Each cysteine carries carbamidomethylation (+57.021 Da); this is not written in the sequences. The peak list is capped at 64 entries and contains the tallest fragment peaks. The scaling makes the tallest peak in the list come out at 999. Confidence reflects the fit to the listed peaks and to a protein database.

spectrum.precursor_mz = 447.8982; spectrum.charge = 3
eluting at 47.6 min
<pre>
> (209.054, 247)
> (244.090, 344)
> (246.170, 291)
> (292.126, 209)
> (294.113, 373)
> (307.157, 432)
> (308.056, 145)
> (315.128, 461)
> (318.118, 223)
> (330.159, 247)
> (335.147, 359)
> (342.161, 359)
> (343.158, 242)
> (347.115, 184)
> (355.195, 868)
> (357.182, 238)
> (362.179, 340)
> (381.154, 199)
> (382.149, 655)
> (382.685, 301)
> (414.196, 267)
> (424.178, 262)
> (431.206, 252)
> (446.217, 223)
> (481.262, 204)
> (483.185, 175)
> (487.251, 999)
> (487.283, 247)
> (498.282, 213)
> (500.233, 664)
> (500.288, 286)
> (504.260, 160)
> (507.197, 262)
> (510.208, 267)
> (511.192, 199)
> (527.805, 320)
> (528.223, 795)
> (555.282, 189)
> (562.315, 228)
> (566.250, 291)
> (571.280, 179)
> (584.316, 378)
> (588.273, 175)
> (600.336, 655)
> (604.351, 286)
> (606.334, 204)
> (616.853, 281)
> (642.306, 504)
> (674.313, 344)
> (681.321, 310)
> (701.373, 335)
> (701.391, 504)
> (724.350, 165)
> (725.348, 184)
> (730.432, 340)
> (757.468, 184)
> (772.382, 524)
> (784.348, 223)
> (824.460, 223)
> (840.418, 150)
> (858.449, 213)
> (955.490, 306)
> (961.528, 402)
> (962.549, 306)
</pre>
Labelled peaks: 487.25 (y4) | 600.34 (y5 +I) | 701.39 (y6 +T) | 961.53 (y8 +FL) | 481.26 (y8++) | 244.09 (b3 +DAG) | 381.15 (b4 +H) | 528.22 (b5 +F) | 355.20 (y3-NH3) | 510.21 (b5-H2O) | 724.35 (b7-H2O)
Putative IDs: {"DAGHFLTIDQPK": "secure"}
Modifications: none; Error: +0.2 ppm; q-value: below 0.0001; Order taken from the database: D1-G3, D9-K12

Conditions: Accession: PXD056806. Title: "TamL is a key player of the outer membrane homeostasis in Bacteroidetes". The material is from Flavobacterium johnsoniae. Sample conditions: medium: CYE medium. Enzyme used for proteolysis: trypsin. Spectrometer: timsTOF Pro.